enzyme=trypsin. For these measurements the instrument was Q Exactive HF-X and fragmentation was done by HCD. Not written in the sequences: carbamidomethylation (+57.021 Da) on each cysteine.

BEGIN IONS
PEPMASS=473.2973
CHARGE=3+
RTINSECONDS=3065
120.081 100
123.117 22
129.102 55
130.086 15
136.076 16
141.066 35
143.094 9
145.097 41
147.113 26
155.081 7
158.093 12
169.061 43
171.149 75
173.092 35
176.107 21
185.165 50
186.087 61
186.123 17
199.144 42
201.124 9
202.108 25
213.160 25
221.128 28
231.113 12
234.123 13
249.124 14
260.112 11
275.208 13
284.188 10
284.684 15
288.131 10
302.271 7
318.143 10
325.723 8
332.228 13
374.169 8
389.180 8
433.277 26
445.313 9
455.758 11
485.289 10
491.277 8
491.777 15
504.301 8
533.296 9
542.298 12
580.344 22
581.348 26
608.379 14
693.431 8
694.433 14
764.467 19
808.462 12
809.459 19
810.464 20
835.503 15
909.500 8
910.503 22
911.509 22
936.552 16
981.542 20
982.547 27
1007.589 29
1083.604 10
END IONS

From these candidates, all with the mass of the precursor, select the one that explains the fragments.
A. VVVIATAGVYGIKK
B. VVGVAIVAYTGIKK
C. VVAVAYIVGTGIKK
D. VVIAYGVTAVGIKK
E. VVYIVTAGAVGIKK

VVVIATAGVYGIKK, choice A.

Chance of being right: 99%
Assigned peaks: {"147.113": "y1", "275.208": "y2", "445.313": "y4", "608.379": "y5", "764.467": "y7", "835.503": "y8", "936.552": "y9", "1007.589": "y10", "504.301": "y10^2+", "199.144": "b2", "129.102": "y1-18", "130.086": "y1-17", "693.431": "b8-18", "171.149": "a2", "136.076": "imm Y"}
Likely also present: ANFTATDIFTGKK, 3+, precursor 471.92. Ions: b2 186.087, y3 332.228, y4 433.277, y5 580.344, y7 808.462, y8 909.500